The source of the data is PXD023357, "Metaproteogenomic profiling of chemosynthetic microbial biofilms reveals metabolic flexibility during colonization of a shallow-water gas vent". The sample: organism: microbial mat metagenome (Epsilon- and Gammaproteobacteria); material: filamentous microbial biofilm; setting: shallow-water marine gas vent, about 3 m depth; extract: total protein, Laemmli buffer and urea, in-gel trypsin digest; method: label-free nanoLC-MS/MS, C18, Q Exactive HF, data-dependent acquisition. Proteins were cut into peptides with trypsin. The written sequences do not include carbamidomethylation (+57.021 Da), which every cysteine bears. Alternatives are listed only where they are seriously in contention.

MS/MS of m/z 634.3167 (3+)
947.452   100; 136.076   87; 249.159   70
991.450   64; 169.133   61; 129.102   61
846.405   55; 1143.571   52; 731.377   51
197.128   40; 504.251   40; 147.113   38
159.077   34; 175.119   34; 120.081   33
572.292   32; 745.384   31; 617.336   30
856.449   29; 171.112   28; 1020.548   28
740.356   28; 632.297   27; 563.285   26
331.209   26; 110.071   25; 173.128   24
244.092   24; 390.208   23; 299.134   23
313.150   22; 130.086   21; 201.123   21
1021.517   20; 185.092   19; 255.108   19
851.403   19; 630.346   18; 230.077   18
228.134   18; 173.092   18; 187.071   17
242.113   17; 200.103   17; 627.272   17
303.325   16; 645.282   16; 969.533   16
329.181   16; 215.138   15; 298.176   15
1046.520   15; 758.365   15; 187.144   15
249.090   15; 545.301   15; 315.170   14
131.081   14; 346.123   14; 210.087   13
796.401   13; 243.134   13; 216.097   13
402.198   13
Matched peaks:
- 175.119: y1 +R
- 390.208: y4 +TGG
- 504.251: y5 +N
- 617.336: y6 +I
- 731.377: y7 +N
- 846.405: y8 +N[Deamidated]
- 947.452: y9 +T
- 1046.520: y10 +V
- 1143.571: y11 +P
- 572.292: y11++
- 159.077: b2 +SA
- 402.198: b5 +TAA
- 645.282: b8 +GEG
- 758.365: b9 +L
- 563.285: y11-H2O++
- 242.113: b3-H2O
- 313.150: b4-H2O
- 627.272: b8-H2O
- 740.356: b9-H2O
- 131.081: a2
- 200.103: AAG internal
- 216.097: TGG internal
- 244.092: GEG internal
- 298.176: PVT internal
- 329.181: INT internal
Matches:
  SATAAGEGLPVTN[Deamidated]NINTGGR	almost certain, 98%
Mods: deamidation on N13 | Molecular formula: C77H129N25O31 | Theoretical neutral mass: 1899.9286 Da | Explained intensity: 40% | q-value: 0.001